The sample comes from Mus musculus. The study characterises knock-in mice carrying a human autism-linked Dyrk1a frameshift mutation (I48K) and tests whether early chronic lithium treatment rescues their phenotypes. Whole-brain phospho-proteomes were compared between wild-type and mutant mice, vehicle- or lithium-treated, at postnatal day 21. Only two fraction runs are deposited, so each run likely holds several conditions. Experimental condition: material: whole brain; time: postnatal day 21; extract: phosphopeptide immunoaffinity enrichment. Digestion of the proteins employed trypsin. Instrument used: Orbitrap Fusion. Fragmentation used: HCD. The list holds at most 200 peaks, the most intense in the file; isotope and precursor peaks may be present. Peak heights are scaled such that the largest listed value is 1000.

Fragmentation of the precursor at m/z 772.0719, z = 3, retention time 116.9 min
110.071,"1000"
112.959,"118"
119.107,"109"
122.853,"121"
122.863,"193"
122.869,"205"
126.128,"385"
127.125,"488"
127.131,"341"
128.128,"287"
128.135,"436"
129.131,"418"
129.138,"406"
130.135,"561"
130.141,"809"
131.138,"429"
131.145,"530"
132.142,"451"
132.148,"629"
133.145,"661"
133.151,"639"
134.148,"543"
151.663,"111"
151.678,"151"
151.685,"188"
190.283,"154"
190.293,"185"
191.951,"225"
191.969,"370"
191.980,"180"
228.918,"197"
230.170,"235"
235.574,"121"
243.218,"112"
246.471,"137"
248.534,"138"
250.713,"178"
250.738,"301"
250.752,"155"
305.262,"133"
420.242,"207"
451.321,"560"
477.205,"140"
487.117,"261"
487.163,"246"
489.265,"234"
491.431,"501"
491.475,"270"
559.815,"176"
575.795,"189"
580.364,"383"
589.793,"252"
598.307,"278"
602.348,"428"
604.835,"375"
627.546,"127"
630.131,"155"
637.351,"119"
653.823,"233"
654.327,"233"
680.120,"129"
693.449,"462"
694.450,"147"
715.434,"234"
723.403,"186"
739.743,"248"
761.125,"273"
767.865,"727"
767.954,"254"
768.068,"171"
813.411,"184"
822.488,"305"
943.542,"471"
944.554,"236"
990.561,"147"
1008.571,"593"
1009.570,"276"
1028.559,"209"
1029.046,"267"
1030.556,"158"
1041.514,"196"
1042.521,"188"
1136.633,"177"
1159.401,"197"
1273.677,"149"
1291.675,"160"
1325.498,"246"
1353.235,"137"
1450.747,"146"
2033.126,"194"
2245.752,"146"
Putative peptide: (tmtpro)-DS(ph)LILDHQWELEK(tmtpro) (99%)
Modifications: a TMTpro tag on the N-terminus, phosphorylation on S2 and a TMTpro tag on K13
Formula: C89[13C]14H163N20[15N]4O33P
Monoisotopic mass: 2313.1903 Da
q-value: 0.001
Protein: Kinesin-like protein KIF1A (Kif1a, P33173)
Location: 1374-1386
Species: Mus musculus
Neutral mass: 2313.194 Da
Specificity: one end was not made by the enzyme
Marked peaks: 110.071 (imm. H); 126.128 (reporter ion); 127.125 (reporter ion); 127.131 (reporter ion); 128.128 (reporter ion); 128.135 (reporter ion); 129.131 (reporter ion); 129.138 (reporter ion); 130.135 (reporter ion); 130.141 (reporter ion); 131.138 (reporter ion); 131.145 (reporter ion); 132.142 (reporter ion); 132.148 (reporter ion); 133.145 (reporter ion); 133.151 (reporter ion); 134.148 (reporter ion); 420.242 (b1); 451.321 (y1); 489.265 (b2-H3PO4); 559.815 (y6-H2O++); 580.364 (y2); 589.793 (b7++); 602.348 (b3-H3PO4); 604.835 (b8-H3PO4++); 637.351 (y7++); 653.823 (b8++); 654.327 (b8++ iso1); 693.449 (y3); 694.450 (y3 iso1); 715.434 (b4-H3PO4); 813.411 (b4); 822.488 (y4); 943.542 (b6-H3PO4); 990.561 (y5-H2O); 1008.571 (y5); 1009.570 (y5 iso1); 1041.514 (b6); 1042.521 (b6 iso1); 1136.633 (y6); 1273.677 (y7)